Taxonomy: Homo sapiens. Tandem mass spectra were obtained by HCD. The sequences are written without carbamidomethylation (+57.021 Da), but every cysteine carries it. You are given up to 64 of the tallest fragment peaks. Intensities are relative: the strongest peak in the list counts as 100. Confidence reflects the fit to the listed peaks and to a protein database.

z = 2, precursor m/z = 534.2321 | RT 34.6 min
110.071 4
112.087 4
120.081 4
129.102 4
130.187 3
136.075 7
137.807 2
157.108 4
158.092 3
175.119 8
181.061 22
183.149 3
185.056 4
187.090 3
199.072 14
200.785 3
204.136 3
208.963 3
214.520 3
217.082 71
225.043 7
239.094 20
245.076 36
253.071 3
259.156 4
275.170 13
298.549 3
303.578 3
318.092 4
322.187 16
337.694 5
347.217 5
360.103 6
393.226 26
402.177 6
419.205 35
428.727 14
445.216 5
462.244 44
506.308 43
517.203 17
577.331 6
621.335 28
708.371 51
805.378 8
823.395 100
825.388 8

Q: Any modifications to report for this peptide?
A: The answer is no.

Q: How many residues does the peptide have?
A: A total of 9 residues.

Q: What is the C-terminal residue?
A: It is arginine (R).

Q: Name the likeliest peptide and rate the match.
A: DEDSDIAFR
Probability correct: 90%
Competing matches: none

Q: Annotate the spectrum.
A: y7 823.395, a2 217.082, y6 708.371, y4 506.308, b2 245.076, y5 621.335, y3 393.226, y2 322.187, y7-H2O 805.378, y1 175.119, b3 360.103, F immonium 120.081, int. DSD 318.092, R-NH3 immonium 112.087, y1-H2O 157.108, y1-NH3 158.092